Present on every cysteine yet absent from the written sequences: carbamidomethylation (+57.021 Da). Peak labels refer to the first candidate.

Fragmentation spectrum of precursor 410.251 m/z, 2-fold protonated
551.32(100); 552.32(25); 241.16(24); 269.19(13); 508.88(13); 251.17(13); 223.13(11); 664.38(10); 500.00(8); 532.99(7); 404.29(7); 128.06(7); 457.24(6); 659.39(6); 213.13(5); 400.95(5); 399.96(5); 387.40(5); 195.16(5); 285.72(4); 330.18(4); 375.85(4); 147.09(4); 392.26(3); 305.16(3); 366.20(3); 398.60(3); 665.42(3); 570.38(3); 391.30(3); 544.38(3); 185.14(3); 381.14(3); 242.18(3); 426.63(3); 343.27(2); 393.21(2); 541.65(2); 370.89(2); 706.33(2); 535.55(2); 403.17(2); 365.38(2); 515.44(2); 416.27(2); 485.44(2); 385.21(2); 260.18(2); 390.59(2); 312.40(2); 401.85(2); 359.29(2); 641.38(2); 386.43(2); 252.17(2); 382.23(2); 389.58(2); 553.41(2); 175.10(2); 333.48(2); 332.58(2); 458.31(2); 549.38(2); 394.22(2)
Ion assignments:
- 551.32: y5
- 552.32: y5 13C
- 241.16: a2
- 269.19: b2
- 251.17: b2-H2O
- 664.38: y6
- 128.06: a1
- 147.09: y1
- 305.16: y3
- 665.42: y6 13C
- 515.44: b4
Ranked matches:
1. (+42.01)-IIVFSAK (moderate)
2. (+42.01)-IIFVSAK (very low)
The order of two neighbouring residues is in doubt.

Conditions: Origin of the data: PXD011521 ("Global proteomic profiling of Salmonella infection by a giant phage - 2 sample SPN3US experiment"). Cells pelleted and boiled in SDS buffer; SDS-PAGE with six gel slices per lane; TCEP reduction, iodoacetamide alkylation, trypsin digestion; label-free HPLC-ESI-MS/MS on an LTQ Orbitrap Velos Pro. Proteins were proteolysed with trypsin. Note that the instrument was LTQ Orbitrap Velos. Fragment tolerance: 0.5 m/z.